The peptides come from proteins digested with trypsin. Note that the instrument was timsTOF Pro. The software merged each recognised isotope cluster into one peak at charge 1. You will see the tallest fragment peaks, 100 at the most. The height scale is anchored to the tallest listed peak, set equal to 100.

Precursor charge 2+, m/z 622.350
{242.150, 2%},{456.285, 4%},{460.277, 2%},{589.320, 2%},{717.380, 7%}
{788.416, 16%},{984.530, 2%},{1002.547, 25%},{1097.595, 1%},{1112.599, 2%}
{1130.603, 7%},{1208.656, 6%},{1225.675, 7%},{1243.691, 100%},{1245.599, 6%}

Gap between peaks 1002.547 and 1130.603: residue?
The gap comes to 128.056. The residue that fits is glutamine (Q), residue mass 128.059.

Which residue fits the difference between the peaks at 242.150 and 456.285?
With a residue mass of 214.132, lysine (K) with hydroxyisobutyrylation matches the gap of 214.135.

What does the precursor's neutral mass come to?
1242.685 Da, found by subtracting 1.00728 from the m/z and multiplying the difference by 2.

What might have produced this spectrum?
LQK[hydroxyisobutyryl]AQEEAIK, 90%

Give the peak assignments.
- b2, 242.150
- b3, 456.285
- y4, 460.277
- y5, 589.320
- y6, 717.380
- y7, 788.416
- y8-18, 984.530
- y8, 1002.547
- b9, 1097.595
- y9-18, 1112.599
- y9, 1130.603
- p, 1243.691

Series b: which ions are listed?
b2, b3 and b9.

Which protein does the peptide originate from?
Intercellular adhesion molecule 1 (Icam1, P13597), residues 520 to 529.

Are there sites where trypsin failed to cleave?
No, none.